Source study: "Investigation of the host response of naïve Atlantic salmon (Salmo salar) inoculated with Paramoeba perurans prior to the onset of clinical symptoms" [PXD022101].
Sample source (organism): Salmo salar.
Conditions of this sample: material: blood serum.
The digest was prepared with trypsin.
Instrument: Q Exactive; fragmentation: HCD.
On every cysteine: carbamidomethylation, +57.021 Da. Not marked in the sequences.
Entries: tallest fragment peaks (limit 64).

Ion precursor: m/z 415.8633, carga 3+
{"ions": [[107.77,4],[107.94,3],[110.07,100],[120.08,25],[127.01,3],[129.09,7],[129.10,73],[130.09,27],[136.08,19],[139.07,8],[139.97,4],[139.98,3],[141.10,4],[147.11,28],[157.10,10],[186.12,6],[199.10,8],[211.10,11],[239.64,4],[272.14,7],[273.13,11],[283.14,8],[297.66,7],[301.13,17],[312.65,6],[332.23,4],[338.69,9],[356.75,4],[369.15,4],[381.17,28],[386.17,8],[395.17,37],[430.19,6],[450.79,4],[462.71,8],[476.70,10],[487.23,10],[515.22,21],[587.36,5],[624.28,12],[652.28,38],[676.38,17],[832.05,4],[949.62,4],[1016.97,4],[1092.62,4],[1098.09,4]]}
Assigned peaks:
147.11  y1 +K
297.66  y4^2 +HYF
272.14  b2 +RD
386.17  b3 +N
515.22  b4 +E
652.28  b5 +H
395.17  b6^2 +H
476.70  b7^2 +Y
129.10  y1-H2O
130.09  y1-NH3
369.15  b3-NH3
487.23  a4
624.28  a5
273.13  internal HY-CO
301.13  internal HY
110.07  imm(H)
120.08  imm(F)
136.08  imm(Y)
Rank 1: RDNEHHYFK
Reliability: 99%
Other possibilities: none
PTMs: none; Molecular formula: C55H76N18O16; Theoretical neutral mass: 1244.5687 Da; Share of listed intensity explained: 70%; Cleavages seen: 7 of 8; Taxon: Salmo salar; Measured neutral mass: 1244.568 Da; Order not fixed by the main ion series: R1-D2